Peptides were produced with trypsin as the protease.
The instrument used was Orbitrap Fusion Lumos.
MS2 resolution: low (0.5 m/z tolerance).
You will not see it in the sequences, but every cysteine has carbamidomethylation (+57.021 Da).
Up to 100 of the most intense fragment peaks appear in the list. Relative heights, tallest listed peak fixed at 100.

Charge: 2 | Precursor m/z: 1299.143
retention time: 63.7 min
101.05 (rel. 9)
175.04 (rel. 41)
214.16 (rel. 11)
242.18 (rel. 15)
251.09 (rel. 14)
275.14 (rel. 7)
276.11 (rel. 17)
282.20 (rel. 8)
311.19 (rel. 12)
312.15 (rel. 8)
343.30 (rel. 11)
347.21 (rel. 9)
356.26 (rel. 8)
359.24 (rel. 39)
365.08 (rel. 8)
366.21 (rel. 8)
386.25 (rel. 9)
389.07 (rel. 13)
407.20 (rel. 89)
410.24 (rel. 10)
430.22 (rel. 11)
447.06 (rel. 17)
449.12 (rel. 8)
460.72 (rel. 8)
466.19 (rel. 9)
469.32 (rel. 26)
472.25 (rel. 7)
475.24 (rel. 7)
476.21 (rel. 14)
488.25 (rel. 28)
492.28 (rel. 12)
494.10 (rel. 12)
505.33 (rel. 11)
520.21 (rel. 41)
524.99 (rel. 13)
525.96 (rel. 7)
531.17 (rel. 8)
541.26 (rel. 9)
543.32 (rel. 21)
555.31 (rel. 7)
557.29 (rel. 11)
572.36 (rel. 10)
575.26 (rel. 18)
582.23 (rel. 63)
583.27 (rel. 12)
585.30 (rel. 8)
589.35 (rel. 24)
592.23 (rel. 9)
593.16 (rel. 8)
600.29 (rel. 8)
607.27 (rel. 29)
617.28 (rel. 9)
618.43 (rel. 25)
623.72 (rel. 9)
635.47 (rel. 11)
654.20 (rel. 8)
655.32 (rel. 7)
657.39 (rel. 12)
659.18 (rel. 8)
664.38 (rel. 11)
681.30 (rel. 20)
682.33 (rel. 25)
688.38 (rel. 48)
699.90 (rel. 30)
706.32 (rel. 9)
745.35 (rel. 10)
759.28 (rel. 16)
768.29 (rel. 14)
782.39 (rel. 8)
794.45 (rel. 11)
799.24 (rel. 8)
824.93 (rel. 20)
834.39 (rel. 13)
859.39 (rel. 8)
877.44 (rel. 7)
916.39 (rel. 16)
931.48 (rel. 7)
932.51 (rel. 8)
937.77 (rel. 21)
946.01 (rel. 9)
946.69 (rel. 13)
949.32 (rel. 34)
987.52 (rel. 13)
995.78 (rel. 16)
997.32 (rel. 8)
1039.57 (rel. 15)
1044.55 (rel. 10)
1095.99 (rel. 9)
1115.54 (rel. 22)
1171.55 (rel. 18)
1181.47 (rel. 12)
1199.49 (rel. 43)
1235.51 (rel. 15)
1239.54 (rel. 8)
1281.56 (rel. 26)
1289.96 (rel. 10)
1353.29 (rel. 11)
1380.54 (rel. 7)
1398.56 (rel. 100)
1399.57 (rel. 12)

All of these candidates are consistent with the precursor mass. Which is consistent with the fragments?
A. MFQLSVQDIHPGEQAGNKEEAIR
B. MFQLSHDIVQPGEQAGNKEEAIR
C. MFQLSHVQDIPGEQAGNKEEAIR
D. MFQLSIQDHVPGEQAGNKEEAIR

Answer: A
Matched b and y ions by option: 25 for A, 19 for B, 19 for C and 19 for D.

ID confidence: 99%
Ions assigned: 175.04 is y1; 251.09 is a2; 359.24 is y3; 389.07 is b3-H2O; 407.20 is b3; 488.25 is y4; 492.28 is a4; 520.21 is b4; 600.29 is y5-NH3; 607.27 is b5; 617.28 is y5; 688.38 is b6-H2O; 699.90 is y13++; 706.32 is b6; 745.35 is y6; 768.29 is y14++; 824.93 is y15++; 834.39 is b7; 859.39 is y7; 916.39 is y8; 931.48 is b8-H2O; 932.51 is b8-NH3; 949.32 is b8; 987.52 is y9; 1039.57 is y19++; 1044.55 is b9-H2O; 1095.99 is y20++; 1115.54 is y10; 1171.55 is a10; 1181.47 is b10-H2O; 1199.49 is b10; 1289.96 is parent-H2O++; 1380.54 is y13-H2O; 1398.56 is y13; 1399.57 is y13 isotope